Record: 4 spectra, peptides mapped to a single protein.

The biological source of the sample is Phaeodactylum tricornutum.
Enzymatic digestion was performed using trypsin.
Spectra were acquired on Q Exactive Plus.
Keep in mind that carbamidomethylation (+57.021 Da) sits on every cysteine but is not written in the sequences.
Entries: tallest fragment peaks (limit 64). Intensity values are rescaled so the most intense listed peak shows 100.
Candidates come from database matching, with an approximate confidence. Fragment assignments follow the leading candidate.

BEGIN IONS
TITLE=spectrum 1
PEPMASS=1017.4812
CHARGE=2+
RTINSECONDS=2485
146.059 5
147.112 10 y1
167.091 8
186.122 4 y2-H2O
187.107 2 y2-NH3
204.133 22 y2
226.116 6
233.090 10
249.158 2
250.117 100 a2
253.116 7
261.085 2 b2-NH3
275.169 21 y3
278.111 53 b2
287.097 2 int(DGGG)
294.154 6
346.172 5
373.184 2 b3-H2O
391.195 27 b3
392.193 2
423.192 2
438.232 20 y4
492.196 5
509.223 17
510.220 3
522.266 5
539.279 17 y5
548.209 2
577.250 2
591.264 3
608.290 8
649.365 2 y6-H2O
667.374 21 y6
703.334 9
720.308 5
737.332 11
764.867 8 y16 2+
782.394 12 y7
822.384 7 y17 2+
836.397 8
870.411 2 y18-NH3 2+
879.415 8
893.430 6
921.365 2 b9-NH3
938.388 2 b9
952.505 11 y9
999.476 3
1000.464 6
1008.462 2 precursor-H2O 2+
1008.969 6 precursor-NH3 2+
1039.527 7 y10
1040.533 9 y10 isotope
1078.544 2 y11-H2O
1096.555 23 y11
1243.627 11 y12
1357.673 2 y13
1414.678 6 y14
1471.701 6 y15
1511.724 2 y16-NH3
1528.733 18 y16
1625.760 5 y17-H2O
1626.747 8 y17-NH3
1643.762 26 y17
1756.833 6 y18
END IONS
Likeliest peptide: NYIDGGGNFGSGLDKTYAGK
Conf.: 99%

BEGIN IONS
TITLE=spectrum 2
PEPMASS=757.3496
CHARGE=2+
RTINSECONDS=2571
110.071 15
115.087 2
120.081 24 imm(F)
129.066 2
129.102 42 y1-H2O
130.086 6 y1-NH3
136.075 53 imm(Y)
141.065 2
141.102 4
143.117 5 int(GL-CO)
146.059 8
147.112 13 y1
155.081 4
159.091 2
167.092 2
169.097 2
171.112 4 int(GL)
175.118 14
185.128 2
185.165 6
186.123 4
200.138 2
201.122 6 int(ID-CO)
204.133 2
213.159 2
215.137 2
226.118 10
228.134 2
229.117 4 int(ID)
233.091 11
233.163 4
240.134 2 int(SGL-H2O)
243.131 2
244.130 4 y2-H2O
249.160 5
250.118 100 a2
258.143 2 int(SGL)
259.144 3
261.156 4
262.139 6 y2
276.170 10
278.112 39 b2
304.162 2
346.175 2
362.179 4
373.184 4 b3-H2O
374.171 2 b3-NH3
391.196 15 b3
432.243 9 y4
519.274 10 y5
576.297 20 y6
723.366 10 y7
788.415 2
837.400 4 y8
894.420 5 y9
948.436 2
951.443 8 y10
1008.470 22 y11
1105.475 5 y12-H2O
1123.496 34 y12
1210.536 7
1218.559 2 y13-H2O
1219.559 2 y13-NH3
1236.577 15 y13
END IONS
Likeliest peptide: NYIDGGGNFGSGLDK
Conf.: 99%

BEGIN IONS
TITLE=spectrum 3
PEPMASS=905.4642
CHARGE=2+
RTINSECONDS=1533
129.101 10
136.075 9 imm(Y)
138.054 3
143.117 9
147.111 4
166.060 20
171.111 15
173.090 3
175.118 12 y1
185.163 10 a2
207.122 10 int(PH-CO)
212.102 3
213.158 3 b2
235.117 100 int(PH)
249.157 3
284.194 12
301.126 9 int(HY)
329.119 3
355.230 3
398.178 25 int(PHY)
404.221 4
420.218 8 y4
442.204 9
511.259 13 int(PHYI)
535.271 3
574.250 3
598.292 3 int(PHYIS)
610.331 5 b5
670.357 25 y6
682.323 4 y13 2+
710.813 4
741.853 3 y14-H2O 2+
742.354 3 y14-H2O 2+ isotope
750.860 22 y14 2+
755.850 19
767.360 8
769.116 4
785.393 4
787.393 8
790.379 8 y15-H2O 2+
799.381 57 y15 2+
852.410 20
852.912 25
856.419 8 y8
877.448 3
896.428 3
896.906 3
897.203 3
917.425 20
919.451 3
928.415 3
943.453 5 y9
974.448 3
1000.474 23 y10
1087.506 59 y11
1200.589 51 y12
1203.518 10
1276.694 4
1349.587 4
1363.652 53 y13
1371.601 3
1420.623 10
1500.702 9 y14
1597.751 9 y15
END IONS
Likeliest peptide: LVPHYISGSADLHGSTR
Conf.: 99%

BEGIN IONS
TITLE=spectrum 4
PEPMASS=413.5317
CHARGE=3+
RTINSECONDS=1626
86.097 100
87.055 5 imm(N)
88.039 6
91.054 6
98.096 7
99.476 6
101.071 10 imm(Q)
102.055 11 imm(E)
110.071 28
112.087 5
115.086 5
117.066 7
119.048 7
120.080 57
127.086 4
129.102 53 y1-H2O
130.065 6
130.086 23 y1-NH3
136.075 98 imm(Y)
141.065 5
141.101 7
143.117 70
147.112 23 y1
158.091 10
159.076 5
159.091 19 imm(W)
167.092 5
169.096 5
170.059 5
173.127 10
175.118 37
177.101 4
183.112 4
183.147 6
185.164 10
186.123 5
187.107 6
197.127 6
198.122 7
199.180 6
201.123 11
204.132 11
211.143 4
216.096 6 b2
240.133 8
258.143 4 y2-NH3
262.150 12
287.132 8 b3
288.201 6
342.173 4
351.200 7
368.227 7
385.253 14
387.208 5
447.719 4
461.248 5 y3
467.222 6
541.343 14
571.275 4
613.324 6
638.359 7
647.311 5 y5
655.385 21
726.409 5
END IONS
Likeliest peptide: TNAAAYGEWQK
Conf.: 98%

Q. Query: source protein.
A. Transketolase (PTTT1_LOCUS46362, A0A8J9SVE5).

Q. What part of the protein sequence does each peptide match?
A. TNAAAYGEWQK (319-329), LVPHYISGSADLHGSTR (387-403), NYIDGGGNFGSGLDK (404-418), NYIDGGGNFGSGLDKTYAGK (404-423).

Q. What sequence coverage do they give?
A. Coverage by residue: 48 of 679 (7%).